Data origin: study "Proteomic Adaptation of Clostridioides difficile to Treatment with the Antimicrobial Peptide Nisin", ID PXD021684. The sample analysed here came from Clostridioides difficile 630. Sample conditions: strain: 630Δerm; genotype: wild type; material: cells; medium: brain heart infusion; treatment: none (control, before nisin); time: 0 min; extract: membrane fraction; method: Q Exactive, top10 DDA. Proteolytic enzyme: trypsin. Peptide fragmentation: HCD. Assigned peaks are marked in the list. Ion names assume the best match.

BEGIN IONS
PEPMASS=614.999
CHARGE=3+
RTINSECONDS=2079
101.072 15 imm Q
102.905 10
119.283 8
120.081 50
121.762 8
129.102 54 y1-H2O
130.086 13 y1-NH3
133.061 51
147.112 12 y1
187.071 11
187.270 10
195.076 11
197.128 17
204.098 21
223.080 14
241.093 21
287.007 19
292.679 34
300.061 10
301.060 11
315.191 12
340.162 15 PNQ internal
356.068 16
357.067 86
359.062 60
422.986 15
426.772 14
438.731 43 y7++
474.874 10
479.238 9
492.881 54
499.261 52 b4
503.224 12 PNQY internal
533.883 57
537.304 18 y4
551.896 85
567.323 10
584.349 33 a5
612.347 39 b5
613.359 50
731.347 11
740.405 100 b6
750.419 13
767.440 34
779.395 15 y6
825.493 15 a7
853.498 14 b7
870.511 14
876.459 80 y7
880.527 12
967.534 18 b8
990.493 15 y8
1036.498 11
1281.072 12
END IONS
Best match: IRDNLQLNPNQYNIK (secure)
Modified residues: none; Elemental formula: C80H131N25O25; Calculated monoisotopic mass: 1841.9748 Da; Protein match: Flagellar biosynthesis protein FlhA (flhA, Q18CZ8); Organism: Clostridioides difficile; Measured neutral mass: 1841.975 Da